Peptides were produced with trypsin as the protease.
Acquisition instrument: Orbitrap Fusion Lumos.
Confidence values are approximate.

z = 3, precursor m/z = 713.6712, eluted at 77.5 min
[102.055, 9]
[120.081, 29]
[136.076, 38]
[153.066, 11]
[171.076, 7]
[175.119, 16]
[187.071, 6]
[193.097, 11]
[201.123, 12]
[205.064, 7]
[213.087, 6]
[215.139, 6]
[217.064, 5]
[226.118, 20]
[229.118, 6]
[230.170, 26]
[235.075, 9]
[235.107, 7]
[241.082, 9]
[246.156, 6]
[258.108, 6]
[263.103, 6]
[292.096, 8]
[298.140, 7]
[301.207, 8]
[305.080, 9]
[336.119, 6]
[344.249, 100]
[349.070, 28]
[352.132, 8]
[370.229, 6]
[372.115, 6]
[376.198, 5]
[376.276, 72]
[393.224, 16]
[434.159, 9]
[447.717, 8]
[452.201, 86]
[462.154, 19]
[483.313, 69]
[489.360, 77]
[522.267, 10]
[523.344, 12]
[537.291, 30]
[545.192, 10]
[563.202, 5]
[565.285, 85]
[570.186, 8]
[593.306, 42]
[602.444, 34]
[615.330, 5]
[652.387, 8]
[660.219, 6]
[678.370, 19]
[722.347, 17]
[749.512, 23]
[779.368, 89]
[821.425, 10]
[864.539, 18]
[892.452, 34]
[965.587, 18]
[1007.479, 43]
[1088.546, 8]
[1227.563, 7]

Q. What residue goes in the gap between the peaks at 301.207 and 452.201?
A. Measured gap 150.994 versus residue mass 150.994: a match to cysteine (C) with trioxidation.

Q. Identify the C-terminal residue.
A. R (arginine).

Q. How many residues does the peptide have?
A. 17 residues in total.

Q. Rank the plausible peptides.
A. {"(+229.16)-AC(+47.98)LISM(+15.99)GYDLGEAEFAR": "90%"}

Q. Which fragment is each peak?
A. imm. E 102.055, imm. F 120.081, imm. Y 136.076, y1 175.119, int. GE 187.071, int. IS 201.123, int. M(+15.99)G 205.064, int. SM(+15.99)-H2O 217.064, int. DL 229.118, intact tag 230.170, int. SM(+15.99) 235.075, y2 246.156, int. GEA 258.108, int. SM(+15.99)G 292.096, b1 301.207, int. GYD 336.119, y3-NH3 376.198, y3 393.224, b2 452.201, y4 522.267, a3 537.291, b3 565.285, y5 593.306, b4 678.370, y6 722.347, y7 779.368, y8 892.452, y9 1007.479, y11 1227.563

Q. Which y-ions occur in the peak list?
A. y1, y2, y3, y4, y5, y6, y7, y8, y9 and y11.

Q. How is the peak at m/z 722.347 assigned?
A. At m/z 722.347 the ion is y6, which denotes the last 6 residues (EAEFAR), charge 1+.

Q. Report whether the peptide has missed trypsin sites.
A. Zero missed sites.